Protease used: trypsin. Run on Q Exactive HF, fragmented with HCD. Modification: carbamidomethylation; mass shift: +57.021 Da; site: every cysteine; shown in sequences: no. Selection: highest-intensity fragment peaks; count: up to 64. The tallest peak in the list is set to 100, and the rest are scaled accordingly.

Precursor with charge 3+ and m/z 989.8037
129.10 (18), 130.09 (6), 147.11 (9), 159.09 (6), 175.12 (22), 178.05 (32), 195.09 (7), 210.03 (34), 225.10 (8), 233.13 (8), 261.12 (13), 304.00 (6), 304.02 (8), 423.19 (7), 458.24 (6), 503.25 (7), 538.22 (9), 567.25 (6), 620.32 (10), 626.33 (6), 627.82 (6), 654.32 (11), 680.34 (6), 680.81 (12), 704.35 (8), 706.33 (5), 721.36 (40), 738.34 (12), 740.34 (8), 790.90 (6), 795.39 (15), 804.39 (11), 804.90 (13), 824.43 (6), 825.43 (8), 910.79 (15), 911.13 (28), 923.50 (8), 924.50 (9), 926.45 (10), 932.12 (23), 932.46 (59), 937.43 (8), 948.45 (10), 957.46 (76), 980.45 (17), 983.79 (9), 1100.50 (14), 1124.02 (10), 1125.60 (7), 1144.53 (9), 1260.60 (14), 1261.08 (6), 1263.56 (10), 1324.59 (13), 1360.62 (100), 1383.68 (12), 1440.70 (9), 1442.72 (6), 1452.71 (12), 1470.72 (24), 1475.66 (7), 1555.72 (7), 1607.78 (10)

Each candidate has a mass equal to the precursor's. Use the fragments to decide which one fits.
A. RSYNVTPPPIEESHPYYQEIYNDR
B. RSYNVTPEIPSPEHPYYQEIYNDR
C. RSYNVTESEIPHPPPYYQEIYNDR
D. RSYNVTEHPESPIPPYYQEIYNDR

Option A. b and y ion matches: 20 for A, 16 for B, 15 for C and 15 for D.

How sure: 0.99
Peaks accounted for: 175.12 is y1; 225.10 is internal SH; 261.12 is b4++; 458.24 is b8++; 567.25 is y4; 620.32 is b5; 627.82 is b11++; 680.34 is y5; 680.81 is y10++; 721.36 is b6; 740.34 is y11-H2O++; 795.39 is b14-H2O++; 804.39 is b14++; 804.90 is b14++ isotope; 937.43 is y7; 983.79 is parent-H2O+++; 1100.50 is y8; 1124.02 is y18++; 1125.60 is b10; 1144.53 is b19++; 1263.56 is y9; 1360.62 is y10; 1383.68 is b12; 1442.72 is a13; 1452.71 is b13-H2O; 1470.72 is b13; 1607.78 is b14
Likely interfering peptide: YPIEHGIITNWDDM(+15.99)EK, charge 2, m/z 988.96; its peaks: 147.11 is y1; 423.19 is y3; 503.25 is b4; 538.22 is y4; 923.50 is b8